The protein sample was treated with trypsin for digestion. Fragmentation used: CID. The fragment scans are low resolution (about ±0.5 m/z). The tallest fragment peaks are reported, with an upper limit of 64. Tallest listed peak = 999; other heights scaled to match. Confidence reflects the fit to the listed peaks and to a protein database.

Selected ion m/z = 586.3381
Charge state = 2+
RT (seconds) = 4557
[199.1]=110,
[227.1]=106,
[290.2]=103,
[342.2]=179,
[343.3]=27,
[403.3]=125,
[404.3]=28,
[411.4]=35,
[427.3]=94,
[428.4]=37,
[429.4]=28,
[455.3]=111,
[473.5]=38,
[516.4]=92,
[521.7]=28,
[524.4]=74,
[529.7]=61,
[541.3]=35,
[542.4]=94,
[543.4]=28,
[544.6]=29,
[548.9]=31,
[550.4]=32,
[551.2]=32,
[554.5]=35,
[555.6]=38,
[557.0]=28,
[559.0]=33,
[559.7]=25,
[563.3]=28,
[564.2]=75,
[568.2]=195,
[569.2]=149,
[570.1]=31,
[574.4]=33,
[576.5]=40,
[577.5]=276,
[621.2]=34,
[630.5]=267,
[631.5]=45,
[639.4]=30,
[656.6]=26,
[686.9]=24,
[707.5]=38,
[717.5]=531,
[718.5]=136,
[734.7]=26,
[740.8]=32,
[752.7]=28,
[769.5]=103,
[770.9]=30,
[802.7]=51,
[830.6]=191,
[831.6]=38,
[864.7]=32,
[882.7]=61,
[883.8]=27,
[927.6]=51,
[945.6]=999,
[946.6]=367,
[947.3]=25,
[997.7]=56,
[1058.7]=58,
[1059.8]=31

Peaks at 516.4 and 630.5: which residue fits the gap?
For a gap of 114.1, the match is asparagine (N), with residue mass 114.0.

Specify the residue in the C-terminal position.
Arginine, R.

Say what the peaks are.
199.1 -> a2 | 227.1 -> b2 | 290.2 -> y2 | 342.2 -> b3 | 403.3 -> y3 | 404.3 -> y3 iso1 | 427.3 -> a4 | 455.3 -> b4 | 516.4 -> y4 | 524.4 -> b5-H2O | 542.4 -> b5 | 543.4 -> b5 iso1 | 577.5 -> p-H2O^2 | 630.5 -> y5 | 631.5 -> y5 iso1 | 639.4 -> b6-NH3 | 717.5 -> y6 | 718.5 -> y6 iso1 | 769.5 -> b7 | 830.6 -> y7 | 831.6 -> y7 iso1 | 864.7 -> b8-H2O | 927.6 -> y8-H2O | 945.6 -> y8 | 946.6 -> y8 iso1 | 997.7 -> b9 | 1058.7 -> y9 | 1059.8 -> y9 iso1

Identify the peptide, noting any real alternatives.
ILDLSNLLDR 99%

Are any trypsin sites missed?
No.